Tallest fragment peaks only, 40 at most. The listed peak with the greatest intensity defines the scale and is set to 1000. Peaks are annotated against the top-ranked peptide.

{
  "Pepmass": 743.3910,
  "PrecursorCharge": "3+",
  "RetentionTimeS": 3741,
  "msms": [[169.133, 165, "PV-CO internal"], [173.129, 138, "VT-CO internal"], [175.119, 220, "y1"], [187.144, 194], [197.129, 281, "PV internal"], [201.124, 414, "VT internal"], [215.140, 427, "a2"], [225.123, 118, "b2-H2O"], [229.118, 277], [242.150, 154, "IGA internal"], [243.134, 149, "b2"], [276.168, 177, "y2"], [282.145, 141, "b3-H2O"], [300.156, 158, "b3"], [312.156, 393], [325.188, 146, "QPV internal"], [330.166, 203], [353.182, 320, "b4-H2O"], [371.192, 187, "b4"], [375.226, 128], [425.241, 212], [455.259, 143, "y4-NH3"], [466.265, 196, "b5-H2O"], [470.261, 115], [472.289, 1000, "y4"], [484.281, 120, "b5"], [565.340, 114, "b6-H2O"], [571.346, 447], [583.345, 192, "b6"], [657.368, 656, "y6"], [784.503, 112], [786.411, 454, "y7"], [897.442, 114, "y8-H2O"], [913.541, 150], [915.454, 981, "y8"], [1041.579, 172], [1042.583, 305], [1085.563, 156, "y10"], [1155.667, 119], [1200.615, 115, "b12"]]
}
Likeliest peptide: EIGAIVLGEFNGIEEGQPVTR [99%]
Precursor mass error: +1.2 ppm
Matched intensity: 72%
Bonds covered: 13 of 20
Source protein: ATP synthase subunit alpha (atpA, A0ABY6IC07)
Measured neutral mass: 2227.151 Da
Order not shown by the fragments: E1-I2, L7-N11, G16-Q17, P18-V19

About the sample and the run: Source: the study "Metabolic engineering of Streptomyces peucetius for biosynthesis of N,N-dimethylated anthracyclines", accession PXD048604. The sample derives from Streptomyces peucetius subsp. caesius. The protease here was trypsin. Recorded with HCD fragmentation (instrument: Q Exactive HF).